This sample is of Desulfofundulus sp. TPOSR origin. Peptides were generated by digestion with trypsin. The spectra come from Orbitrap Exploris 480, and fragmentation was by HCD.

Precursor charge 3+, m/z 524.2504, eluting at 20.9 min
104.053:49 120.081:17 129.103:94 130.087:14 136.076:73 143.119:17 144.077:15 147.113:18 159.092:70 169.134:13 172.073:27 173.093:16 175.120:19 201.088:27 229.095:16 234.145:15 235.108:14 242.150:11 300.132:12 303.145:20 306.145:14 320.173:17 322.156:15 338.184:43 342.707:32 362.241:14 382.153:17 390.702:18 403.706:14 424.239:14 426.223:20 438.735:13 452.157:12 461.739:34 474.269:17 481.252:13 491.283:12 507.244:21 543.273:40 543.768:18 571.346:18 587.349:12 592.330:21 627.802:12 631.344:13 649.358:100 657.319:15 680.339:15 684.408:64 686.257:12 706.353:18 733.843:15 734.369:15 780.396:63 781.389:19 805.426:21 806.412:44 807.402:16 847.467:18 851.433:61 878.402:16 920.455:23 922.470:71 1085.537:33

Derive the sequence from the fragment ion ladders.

The neutral mass of the precursor (m/z 524.2504, 3+) is 1569.729 Da.

y series (read from the C-terminus; start 19.018, water plus a proton):
y1 147.113: +128.095 = K
y2 234.145: +87.032 = S
y3 362.241: +128.096 = K
y4 491.283: +129.042 = E
y5 592.330: +101.047 = T
y6 649.358: +57.028 = G
y7 780.396: +131.038 = M
y8 851.433: +71.037 = A
y9 922.470: +71.037 = A
y10 1085.537: +163.067 = Y
What is left from the last y ion to MH+: 485.20 = residues left unassigned

b-ion series, N-terminus onward, starting at 1.007 (a proton):
b2 172.073: +171.066 = tentatively G + N, order unknown
b3 229.095: +57.022 = G
b4 300.132: +71.037 = A

Given the precursor mass, the b ion at 300.132 and the y ion at 1085.537 break bonds that are 186.07 apart: W

The steps fix <171.066>GAWYAAMGTEKSK, where a mass stands for residues that they leave open.

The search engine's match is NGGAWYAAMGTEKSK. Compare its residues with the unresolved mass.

Gap 171.066 -> NG (171.064)
Whole peptide: calculated 1569.725 Da, measured 1569.729.

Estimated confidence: 99%
Peaks accounted for: y6 = 649.358, y1-H2O = 129.103, imm Y = 136.076, y9 = 922.470, imm W = 159.092, y7 = 780.396, y8 = 851.433, imm M = 104.053, y10^2 = 543.273, y9^2 = 461.739, y10 = 1085.537, b2 = 172.073, y5 = 592.330, y8^2 = 426.223, y1 = 147.113, y7^2 = 390.702, b3 = 229.095, y2 = 234.145, a2 = 144.077, y1-NH3 = 130.087, int(YAA) = 306.145, y3 = 362.241, int(YA) = 235.108, y6-H2O = 631.344, y4 = 491.283, y11-NH3^2 = 627.802, b4 = 300.132